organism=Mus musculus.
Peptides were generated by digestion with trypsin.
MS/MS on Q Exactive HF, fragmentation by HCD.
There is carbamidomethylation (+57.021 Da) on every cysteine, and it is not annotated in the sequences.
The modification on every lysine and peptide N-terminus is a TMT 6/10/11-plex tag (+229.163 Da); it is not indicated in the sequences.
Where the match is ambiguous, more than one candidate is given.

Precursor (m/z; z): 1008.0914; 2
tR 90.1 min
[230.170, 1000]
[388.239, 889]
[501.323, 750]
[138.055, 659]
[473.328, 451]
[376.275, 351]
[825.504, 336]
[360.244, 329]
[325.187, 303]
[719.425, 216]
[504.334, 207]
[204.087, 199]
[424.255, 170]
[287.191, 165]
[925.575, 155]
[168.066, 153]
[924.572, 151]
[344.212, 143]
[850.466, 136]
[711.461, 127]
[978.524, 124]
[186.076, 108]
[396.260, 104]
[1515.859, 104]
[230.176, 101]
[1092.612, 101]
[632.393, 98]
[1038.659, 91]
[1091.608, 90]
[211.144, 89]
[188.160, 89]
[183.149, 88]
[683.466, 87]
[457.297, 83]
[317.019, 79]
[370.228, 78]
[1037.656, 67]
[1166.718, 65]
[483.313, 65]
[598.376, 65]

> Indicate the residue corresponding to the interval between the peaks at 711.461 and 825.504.
The two peaks differ by 114.043; this matches asparagine (N), residue mass 114.043.

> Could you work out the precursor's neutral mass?
2014.168 Da, from (m/z − 1.00728) × 2.

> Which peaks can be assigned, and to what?
internal LP-CO (183.149) | internal LP (211.144) | tag ion (230.170) | b1 (287.191) | internal PLN (325.187) | a2 (360.244) | b2-H2O (370.228) | y1 (376.275) | b2 (388.239) | internal PLNV (424.255) | a3 (473.328) | b3-H2O (483.313) | b3 (501.323) | y2 (504.334) | b4 (598.376) | y3 (632.393) | a5 (683.466) | b5 (711.461) | y4 (719.425) | b6 (825.504) | y5 (850.466) | b7 (924.572) | b7 iso1 (925.575) | y6 (978.524) | b8 (1037.656) | y7 (1091.608) | y7 iso1 (1092.612)

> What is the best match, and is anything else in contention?
1) GTLPLNVIQMSQQK (prob. 0.99)

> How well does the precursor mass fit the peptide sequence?
Since the calculated m/z is 1008.0898, the error works out to +1.6 ppm.

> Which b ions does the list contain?
b1, b2, b3, b4, b5, b6, b7 and b8.